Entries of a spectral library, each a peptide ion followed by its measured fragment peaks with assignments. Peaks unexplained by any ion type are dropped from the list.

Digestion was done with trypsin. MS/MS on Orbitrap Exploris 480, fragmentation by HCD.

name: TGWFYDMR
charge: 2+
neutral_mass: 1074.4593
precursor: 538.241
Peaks
mass = 159.093; h = 999; id = imm(W)
mass = 731.322; h = 845; id = y5
mass = 306.161; h = 672; id = y2
mass = 584.252; h = 354; id = y4
mass = 917.399; h = 158; id = y6
mass = 974.424; h = 133; id = y7
mass = 345.158; h = 127; id = b3
mass = 159.077; h = 99; id = b2
mass = 421.188; h = 99; id = y3
mass = 244.109; h = 88; id = internal-GW
mass = 289.135; h = 81; id = y2-NH3
mass = 175.120; h = 79; id = y1
mass = 131.083; h = 63; id = a2
mass = 120.082; h = 50; id = imm(F)
mass = 450.693; h = 40; id = y6-NH3++
mass = 714.301; h = 38; id = y5-NH3
mass = 216.115; h = 31; id = internal-GW-CO
mass = 136.077; h = 28; id = imm(Y)
mass = 567.227; h = 26; id = y4-NH3
mass = 404.164; h = 23; id = y3-NH3
mass = 492.226; h = 21; id = b4
mass = 426.170; h = 20; id = internal-FYD
mass = 334.155; h = 18; id = internal-WF
$$$$
Conf.: very strong

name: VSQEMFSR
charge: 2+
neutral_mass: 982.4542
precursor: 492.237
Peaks
mass = 884.396; h = 999; id = y7
mass = 669.306; h = 891; id = y5
mass = 797.362; h = 639; id = y6
mass = 540.263; h = 581; id = y4
mass = 390.181; h = 336; id = y6-H2O++
mass = 101.072; h = 331; id = imm(Q)
mass = 159.113; h = 303; id = a2
mass = 175.120; h = 300; id = y1
mass = 120.081; h = 288; id = imm(F)
mass = 409.221; h = 287; id = y3
mass = 187.108; h = 228; id = b2
mass = 780.339; h = 209; id = y6-NH3
mass = 216.098; h = 156; id = internal-SQ
mass = 867.375; h = 154; id = y7-NH3
mass = 262.151; h = 153; id = y2
mass = 866.392; h = 130; id = y7-H2O
mass = 104.053; h = 91; id = imm(M)
mass = 651.293; h = 84; id = y5-H2O
mass = 779.353; h = 75; id = y6-H2O
mass = 245.125; h = 61; id = y2-NH3
mass = 297.157; h = 55; id = b3-H2O
mass = 345.143; h = 50; id = internal-SQE
$$$$
Conf.: very strong